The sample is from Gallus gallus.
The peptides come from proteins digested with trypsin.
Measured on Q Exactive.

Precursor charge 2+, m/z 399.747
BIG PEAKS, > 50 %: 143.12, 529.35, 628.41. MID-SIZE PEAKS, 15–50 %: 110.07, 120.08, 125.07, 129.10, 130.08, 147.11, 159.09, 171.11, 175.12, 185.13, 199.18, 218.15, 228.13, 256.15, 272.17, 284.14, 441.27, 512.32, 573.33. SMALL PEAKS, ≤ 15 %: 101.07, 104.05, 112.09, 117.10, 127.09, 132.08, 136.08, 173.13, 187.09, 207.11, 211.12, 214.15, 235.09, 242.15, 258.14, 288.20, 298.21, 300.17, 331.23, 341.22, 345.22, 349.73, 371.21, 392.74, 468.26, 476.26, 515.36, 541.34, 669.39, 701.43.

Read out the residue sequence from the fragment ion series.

Converting the precursor at m/z 399.747 (2+) to neutral mass gives 797.479 Da.

y ions: C-terminus first, starting mass water plus a proton (19.018):
y1 147.11: +128.09 = K
y2 218.15: +71.04 = A
y3 331.23: +113.08 = L/I
y5 515.36: +184.13 = maybe A + L/I; order not shown
y6 701.43: +186.07 = W
Step from the last y ion to MH+: 97.06 = P

b ions read from the N-terminal end; the starting point is a proton (1.007):
b2 284.14: +283.13 = maybe P + W; order not shown
b4 468.26: +184.12 = maybe A + L/I; order not shown
Last b ion to MH+ minus water: 312.22 = a gap consistent with R + R

Together the steps give PW{184.12}LAK, with each open stretch written as its mass. Any L could be I.

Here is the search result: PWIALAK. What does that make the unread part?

IA weighs 184.121, for the gap of 184.12.
Its calculated mass is 797.480 Da, and the precursor gives 797.479.

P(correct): 95%
Peaks accounted for: 129.10 [y1-18] | 147.11 [y1] | 159.09 [imm(W)] | 218.15 [y2] | 284.14 [b2] | 331.23 [y3] | 468.26 [b4] | 515.36 [y5] | 701.43 [y6]